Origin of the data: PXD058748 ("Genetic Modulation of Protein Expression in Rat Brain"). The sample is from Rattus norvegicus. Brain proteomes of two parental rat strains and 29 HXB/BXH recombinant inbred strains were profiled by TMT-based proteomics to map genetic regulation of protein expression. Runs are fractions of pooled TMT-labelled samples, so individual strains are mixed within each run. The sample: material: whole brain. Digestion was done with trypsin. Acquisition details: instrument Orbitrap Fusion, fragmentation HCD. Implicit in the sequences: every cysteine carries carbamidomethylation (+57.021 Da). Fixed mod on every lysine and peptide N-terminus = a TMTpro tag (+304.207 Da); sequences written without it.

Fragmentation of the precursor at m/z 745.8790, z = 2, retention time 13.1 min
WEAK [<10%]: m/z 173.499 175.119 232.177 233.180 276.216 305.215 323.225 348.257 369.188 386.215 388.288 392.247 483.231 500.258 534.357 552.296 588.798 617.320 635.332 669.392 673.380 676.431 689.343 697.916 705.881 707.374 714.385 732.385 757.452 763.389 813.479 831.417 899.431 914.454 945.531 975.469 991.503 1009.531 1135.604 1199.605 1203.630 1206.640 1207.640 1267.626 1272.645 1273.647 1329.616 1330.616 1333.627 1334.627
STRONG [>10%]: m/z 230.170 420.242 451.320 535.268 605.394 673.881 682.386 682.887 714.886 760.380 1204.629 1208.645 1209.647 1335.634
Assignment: GTENGVENPNR (0.90)
Chemical formula: C54[13C]7H100N18[15N]2O23
Monoisotopic mass: 1489.7446 Da
Precursor error: -0.8 ppm
Protein: Translocating chain-associated membrane protein (Tram1l1, A6HVJ9)
Protein positions: 341-351
Species: Rattus norvegicus
Precursor neutral mass: 1489.743 Da
Order taken from the database: G1-E3, N4-G5, V6-E7, P9-N10
What each peak is: 175.119 = y(1), 386.215 = y(3), 500.258 = y(4), 899.431 = y(8), 763.389 = b(5), 991.503 = b(7), 369.188 = y(3)-NH3, 483.231 = y(4)-NH3, 689.343 = b(4)-NH3, 305.215 = tag ion